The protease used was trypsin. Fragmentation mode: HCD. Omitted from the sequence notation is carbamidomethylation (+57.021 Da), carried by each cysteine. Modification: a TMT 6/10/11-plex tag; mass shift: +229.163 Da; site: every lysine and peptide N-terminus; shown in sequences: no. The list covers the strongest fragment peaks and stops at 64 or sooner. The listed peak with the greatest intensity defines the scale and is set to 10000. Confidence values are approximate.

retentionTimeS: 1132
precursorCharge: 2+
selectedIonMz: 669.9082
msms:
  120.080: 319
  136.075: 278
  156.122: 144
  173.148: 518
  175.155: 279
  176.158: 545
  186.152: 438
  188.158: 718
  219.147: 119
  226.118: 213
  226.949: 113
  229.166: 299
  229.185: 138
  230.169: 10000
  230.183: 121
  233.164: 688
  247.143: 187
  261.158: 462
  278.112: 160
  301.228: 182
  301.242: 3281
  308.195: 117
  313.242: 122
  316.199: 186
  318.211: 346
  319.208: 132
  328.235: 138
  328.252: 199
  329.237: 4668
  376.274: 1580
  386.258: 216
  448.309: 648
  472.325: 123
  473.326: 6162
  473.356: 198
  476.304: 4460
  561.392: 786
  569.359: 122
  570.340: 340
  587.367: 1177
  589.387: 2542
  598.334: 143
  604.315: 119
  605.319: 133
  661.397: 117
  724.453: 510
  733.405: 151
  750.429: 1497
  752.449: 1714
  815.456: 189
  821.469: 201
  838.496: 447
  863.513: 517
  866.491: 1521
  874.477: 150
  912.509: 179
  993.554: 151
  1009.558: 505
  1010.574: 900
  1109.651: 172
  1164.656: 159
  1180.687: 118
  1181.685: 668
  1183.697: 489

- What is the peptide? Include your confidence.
  VFIYNPK (99%)

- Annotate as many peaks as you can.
  imm. F	120.080
imm. Y	136.075
whole tag	230.169
FI-28 internal	233.164
FI internal	261.158
YN internal	278.112
a1	301.242
b1	329.237
y1	376.274
a2	448.309
y2	473.326
b2	476.304
a3	561.392
y3-18	569.359
y3-17	570.340
y3	587.367
b3	589.387
precursor-17(2+)	661.397
a4	724.453
y4-17	733.405
y4	750.429
b4	752.449
a5	838.496
y5	863.513
b5	866.491
y6-17	993.554
y6	1010.574

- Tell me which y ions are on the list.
  y1, y2, y3, y4, y5 and y6.

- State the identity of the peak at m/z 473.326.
  The peak at m/z 473.326 is the ion y2, which here means the last 2 residues (PK), charge 1+.

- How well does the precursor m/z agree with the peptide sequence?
  Theoretical m/z = 669.9129, thus error = -7.1 ppm.

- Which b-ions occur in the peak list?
  b1, b2, b3, b4 and b5.